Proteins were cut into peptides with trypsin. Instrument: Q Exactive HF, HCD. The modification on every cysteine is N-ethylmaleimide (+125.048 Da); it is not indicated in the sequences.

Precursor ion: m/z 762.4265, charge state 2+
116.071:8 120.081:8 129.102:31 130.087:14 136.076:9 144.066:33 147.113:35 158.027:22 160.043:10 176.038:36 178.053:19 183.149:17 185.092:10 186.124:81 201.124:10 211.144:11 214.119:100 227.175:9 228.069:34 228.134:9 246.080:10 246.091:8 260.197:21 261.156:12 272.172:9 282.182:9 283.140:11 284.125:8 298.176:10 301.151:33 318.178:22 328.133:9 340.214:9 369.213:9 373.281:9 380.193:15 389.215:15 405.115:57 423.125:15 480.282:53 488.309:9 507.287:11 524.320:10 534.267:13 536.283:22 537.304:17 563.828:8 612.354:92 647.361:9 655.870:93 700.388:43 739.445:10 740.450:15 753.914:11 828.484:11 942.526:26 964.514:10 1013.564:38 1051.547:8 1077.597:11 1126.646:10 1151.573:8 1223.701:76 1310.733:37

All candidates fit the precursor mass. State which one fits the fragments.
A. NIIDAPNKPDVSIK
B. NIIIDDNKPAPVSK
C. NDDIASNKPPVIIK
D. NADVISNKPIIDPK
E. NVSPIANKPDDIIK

It is E, NVSPIANKPDDIIK.

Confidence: 99%
What each peak is:
mz,ion
147.113,y1+
260.197,y2+
373.281,y3+
488.309,y4+
700.388,y6+
828.484,y7+
942.526,y8+
1013.564,y9+
507.287,y9++
1126.646,y10+
563.828,y10++
1223.701,y11+
612.354,y11++
1310.733,y12+
655.870,y12++
214.119,b2+
301.151,b3+
1151.573,b11+
129.102,y1-H2O+
130.087,y1-NH3+
647.361,y12-NH3++
283.140,b3-H2O+
284.125,b3-NH3+
380.193,b4-H2O+
186.124,a2+
753.914,prec-NH3++
183.149,int. PI-CO
185.092,int. SP
211.144,int. PI
227.175,int. II
282.182,int. PIA
298.176,int. SPI
369.213,int. SPIA
524.320,int. PIANK